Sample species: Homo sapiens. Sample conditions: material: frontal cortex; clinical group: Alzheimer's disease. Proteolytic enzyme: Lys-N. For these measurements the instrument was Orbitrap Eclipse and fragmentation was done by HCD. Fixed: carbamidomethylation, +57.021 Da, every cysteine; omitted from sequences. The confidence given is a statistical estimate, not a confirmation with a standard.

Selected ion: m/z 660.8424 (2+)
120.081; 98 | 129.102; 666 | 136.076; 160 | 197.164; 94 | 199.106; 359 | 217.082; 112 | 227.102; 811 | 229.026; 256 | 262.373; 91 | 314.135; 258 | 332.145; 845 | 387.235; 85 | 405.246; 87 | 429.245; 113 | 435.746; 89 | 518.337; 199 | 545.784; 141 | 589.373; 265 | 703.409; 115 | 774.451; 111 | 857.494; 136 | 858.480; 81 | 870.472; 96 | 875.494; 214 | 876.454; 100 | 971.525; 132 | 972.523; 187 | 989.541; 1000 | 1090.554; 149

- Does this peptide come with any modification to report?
  Negative.

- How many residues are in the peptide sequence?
  It contains 12 residues.

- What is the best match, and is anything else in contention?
    KYLIANATNPES - 0.99

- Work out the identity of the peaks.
  b9 = 989.541, y3 = 332.145, int(PE) = 227.102, int(PE-CO) = 199.106, b5 = 589.373, y3-H2O = 314.135, b8 = 875.494, b4 = 518.337, b9-NH3 = 972.523, imm Y = 136.076, b8-H2O = 857.494, b9-H2O = 971.525, b6 = 703.409, b8-H2O++ = 429.245, y2-H2O = 217.082, b7 = 774.451, b3 = 405.246, b3-H2O = 387.235, b8-NH3 = 858.480